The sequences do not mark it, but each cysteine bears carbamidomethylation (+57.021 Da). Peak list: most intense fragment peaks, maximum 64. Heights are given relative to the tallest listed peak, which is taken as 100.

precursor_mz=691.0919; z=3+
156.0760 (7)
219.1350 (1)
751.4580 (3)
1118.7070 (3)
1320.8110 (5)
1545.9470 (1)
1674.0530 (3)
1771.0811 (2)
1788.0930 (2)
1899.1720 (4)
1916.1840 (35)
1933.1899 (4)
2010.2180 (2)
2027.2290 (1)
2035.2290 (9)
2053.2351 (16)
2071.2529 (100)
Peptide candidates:
1) AKKRKKKSYTTPKKNKH: 0.90
Mods: none; Elemental formula: C92H163N31O23; Theoretical neutral mass: 2070.2538 Da; Precursor error: +0.0 ppm; Explained intensity: 83%; Cleavages seen: 6 of 16; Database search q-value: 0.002; Observed mass: 2070.254 Da; Order not fixed by the main ion series: A1-Y9, P12-K13
Identified fragments: p (2071.25); b16 (1916.18); y1 (156.08); b11 (1320.81); b16-NH3 (1899.17); y6 (751.46); b9 (1118.71); b14 (1674.05); b15 (1788.09); b15-NH3 (1771.08); b13 (1545.95)

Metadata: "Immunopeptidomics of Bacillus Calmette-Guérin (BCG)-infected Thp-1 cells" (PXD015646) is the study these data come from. A protease was not used on the sample before the peptides were measured. Instrument for these spectra: Orbitrap Fusion Lumos.